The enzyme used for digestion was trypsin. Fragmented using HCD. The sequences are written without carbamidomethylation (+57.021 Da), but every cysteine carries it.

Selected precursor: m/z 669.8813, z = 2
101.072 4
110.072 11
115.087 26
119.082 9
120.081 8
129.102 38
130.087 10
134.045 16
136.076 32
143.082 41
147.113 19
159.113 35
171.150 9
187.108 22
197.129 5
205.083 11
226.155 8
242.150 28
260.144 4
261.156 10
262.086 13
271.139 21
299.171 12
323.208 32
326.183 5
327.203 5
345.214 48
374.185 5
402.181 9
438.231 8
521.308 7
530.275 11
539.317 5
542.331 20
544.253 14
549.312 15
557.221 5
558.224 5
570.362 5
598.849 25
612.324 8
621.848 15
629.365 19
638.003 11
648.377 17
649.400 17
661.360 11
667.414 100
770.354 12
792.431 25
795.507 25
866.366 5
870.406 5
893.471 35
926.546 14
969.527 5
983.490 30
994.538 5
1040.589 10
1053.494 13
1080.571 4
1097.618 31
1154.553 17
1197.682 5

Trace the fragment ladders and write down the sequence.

With a charge of 2+, the precursor at m/z 669.8813 amounts to 1337.748 Da as a neutral molecule.

The y-ion series, read from the C-terminus, with a start of 19.018 (water plus a proton):
y1 147.113: +128.095 = K
y3 345.214: +198.101 = possibly P + T (order not shown)
y5 570.362: +225.148 = possibly K + P (order not shown)
y6 667.414: +97.052 = P
y7 795.507: +128.093 = K
y8 926.546: +131.039 = M
y9 1040.589: +114.043 = N
y10 1097.618: +57.029 = G
Last y ion to whole peptide (MH+): 241.14 = possibly L/I + Q (order not shown)

With a proton (1.007) as the starting point, the b ladder from the N-terminus reads:
b(n) 143.082: +142.075 = a gap consistent with A + A
b(n) 242.150: +99.068 = V
b(n) 299.171: +57.021 = G
b(n) 544.253: +245.082 = possibly M + N (order not shown)
b(n) 994.538: +450.285 = a stretch of undetermined residues
What remains between the final b ion and the whole peptide (MH+, less water)? 326.21 = a stretch of undetermined residues

Together the steps give [gap 142.075]VGNMKP[gap 225.148][gap 198.101]K, with each open stretch written as its mass.

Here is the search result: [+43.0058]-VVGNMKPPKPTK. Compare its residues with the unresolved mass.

142.075 Da is [+43.0058]-V, whose residues add up to 142.074.
225.148 Da is PK, whose residues add up to 225.148.
198.101 Da is PT, whose residues add up to 198.100.
Whole peptide: calculated 1337.749 Da, measured 1337.748.

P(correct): 0.99
Matched peaks: 115.087: a(1) | 129.102: y(1)-H2O | 130.087: y(1)-NH3 | 143.082: b(1) | 147.113: y(1) | 226.155: KP internal | 242.150: b(2) | 260.144: MK internal | 271.139: VGN internal | 299.171: b(3) | 323.208: KPP internal | 327.203: y(3)-H2O | 345.214: y(3) | 374.185: NMK internal | 402.181: VGNM internal | 521.308: PPKPT internal | 544.253: b(5) | 549.312: y(10)^2 | 570.362: y(5) | 598.849: y(11)^2 | 649.400: y(6)-H2O | 661.360: prec-NH3^2 | 667.414: y(6) | 795.507: y(7) | 926.546: y(8) | 994.538: b(9) | 1040.589: y(9) | 1080.571: y(10)-NH3 | 1097.618: y(10)
Another precursor seems to contribute: SVTCTYSPALNK/2 at m/z 670.83, with 187.108: b(2) | 261.156: y(2) | 542.331: y(5) | 629.365: y(6) | 893.471: y(8) | 1154.553: y(10)